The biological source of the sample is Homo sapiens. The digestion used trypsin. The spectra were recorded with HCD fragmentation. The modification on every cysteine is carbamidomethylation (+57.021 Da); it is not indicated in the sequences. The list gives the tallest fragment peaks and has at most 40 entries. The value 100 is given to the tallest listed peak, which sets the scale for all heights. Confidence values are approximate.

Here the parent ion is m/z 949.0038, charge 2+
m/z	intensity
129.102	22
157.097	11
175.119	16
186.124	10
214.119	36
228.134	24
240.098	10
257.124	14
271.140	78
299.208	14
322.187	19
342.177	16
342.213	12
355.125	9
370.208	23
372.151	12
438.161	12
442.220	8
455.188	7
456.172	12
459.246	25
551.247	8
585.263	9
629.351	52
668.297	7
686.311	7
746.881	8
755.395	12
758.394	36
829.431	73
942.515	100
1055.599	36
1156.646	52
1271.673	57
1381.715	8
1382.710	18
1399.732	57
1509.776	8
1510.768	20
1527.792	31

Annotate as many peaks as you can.
175.119 [y1]; 322.187 [y2]; 459.246 [y3]; 629.351 [y5]; 758.394 [y6]; 829.431 [y7]; 942.515 [y8]; 1055.599 [y9]; 1156.646 [y10]; 1271.673 [y11]; 1399.732 [y12]; 1527.792 [y13]; 157.097 [b1]; 214.119 [b2]; 271.140 [b3]; 370.208 [b4]; 442.220 [y3-NH3]; 1381.715 [y12-H2O]; 1382.710 [y12-NH3]; 1509.776 [y13-H2O]; 1510.768 [y13-NH3]; 755.395 [y13-H2O++]; 129.102 [a1]; 186.124 [a2]; 342.213 [a4]; 228.134 [VQ internal]; 257.124 [QQ internal]; 342.177 [GGVQ internal]; 372.151 [QQD internal]

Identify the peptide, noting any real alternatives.
* [Carbamyl]-IGGVQQDTILAEGLHFR [99%]